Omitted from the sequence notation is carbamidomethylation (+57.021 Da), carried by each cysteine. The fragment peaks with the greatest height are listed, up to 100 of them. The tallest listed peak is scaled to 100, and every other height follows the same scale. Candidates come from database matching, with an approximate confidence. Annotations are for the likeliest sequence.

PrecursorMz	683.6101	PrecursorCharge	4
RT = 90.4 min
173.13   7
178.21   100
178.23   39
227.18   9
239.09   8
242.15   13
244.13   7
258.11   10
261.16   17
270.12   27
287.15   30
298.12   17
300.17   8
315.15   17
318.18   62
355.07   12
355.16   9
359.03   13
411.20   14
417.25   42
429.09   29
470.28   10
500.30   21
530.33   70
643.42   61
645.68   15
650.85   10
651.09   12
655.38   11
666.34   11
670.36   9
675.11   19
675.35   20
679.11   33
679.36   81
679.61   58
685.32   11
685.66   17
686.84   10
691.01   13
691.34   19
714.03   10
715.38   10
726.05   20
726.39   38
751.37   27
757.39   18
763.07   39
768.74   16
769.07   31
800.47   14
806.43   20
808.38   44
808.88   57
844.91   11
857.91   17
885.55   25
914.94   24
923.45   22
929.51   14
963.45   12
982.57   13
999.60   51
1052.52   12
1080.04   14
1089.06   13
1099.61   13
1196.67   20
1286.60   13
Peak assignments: 261.16: y2 +NK, 318.18: y3 +G, 417.25: y4 +V, 530.33: y5 +L, 643.42: y6 +L, 885.55: y7 +K(gg), 999.60: y8 +N, 500.30: y8 2+, 726.05: y18 3+, 768.74: y19 3+ +Q, 806.43: y20 3+ +L, 315.15: b2 +QW, 244.13: y2-NH3, 300.17: y3-H2O, 982.57: y8-NH3, 298.12: b2-NH3, 411.20: b3-NH3, 1052.52: b8-NH3, 686.84: b11-H2O 2+, 751.37: b12-H2O 2+, 808.38: b13-H2O 2+, 808.88: b13-NH3 2+, 857.91: b14-H2O 2+, 914.94: b15-H2O 2+, 287.15: a2, 679.11: parent-H2O 4+, 679.36: parent-NH3 4+, 227.18: internal LL, 242.15: internal LQ, 258.11: internal QE, 470.28: internal NK(gg)L, 679.61: parent-NH3 4+ isotope, 726.39: y18 3+ isotope, 769.07: y19 3+ isotope
Leading candidate: QWLQEIDRYASENVNK(gg)LLVGNK
How sure: very high, 99%
Chemical formula: C120H191N35O38
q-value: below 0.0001
Neutral mass: 2730.411 Da

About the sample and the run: The specimen is from Homo sapiens. The sample: strain: HEK293T; material: cells; genotype: mysterin wild type overexpression; extract: K-ε-GG ubiquitin remnant peptide enrichment. Digested with trypsin. How were the spectra acquired? On Orbitrap Fusion Lumos, using HCD.